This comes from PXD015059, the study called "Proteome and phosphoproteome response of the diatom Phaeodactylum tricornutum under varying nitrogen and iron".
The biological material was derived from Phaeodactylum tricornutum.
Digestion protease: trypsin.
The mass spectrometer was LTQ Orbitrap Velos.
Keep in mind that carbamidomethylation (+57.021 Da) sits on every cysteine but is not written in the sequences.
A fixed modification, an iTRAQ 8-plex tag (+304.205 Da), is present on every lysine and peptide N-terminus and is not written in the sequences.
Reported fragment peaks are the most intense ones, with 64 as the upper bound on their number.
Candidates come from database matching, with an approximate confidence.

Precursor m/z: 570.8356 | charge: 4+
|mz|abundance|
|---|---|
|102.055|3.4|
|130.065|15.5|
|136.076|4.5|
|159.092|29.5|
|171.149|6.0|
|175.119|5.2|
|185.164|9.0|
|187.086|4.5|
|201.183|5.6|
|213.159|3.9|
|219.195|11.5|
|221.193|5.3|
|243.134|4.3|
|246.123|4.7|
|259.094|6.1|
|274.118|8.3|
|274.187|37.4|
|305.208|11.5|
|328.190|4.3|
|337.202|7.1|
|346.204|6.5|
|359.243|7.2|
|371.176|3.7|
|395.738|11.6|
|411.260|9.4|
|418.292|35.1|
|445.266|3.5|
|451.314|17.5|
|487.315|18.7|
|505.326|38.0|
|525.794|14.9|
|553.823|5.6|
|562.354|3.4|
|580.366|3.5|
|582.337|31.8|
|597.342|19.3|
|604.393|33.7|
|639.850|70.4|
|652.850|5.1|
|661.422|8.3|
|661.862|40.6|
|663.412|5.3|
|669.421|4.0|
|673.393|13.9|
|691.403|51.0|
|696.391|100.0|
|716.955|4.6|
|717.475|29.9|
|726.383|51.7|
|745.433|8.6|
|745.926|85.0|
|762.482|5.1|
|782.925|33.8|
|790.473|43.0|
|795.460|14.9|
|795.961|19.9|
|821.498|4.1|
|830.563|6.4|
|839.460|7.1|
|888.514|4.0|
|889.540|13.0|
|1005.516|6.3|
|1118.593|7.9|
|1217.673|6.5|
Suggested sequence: ISWVVLDINDKDVR [99%]
PTMs: only the fixed ones
Precursor error: +1.5 ppm
Matched intensity: 61%
Backbone bonds with an ion: 11 of 13
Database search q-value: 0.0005
Source protein: Uncharacterized protein (PTTT1_LOCUS3118, A0A8J9TDB0)
Residues: 647-660
Neutral mass: 2279.313 Da
Order taken from the database: N9-D10, K11-D12
Identified fragments: 159.092: W immonium; 175.119: y(1)+; 185.164: internal-VL-CO; 213.159: internal-VL; 246.123: internal-SW-CO; 274.118: internal-SW; 274.187: y(2)+; 411.260: y(4)++; 418.292: b(1)+; 487.315: b(2)-H2O+; 505.326: b(2)+; 525.794: y(6)++; 582.337: y(7)++; 639.850: y(8)++; 663.412: a(3)+; 673.393: b(3)-H2O+; 691.403: b(3)+; 696.391: y(9)++; 745.926: y(10)++; 762.482: a(4)+; 790.473: b(4)+; 795.460: y(11)++; 795.961: y(11)++ iso1; 889.540: b(5)+